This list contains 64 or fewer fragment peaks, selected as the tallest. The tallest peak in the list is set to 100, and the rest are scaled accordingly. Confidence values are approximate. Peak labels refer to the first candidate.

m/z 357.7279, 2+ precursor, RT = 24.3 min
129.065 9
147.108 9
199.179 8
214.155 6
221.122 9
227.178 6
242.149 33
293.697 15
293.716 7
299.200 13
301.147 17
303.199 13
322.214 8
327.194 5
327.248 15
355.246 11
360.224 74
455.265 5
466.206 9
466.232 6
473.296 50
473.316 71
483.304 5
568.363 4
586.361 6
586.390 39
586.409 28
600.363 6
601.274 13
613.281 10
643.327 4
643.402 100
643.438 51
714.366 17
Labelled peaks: 643.402 (y(7)); 360.224 (y(4)); 473.316 (y(5)); 586.390 (y(6)); 242.149 (b(3)); 293.697 (y(6) 2+); 303.199 (y(3)); 129.065 (b(2)); 322.214 (y(7) 2+); 214.155 (a(3))
Match: AGLLGGVK [highly likely]
Monoisotopic mass: 713.4436 Da; Error: -3.3 ppm; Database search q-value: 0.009; Observed mass: 713.441 Da

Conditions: Recorded for this sample: organism: Vespa mandarinia; material: venom sac (female wasp); extract: acetone-precipitated protein, SDS-PAGE in-gel tryptic digest. Enzyme: trypsin. Data were collected on TripleTOF 5600+.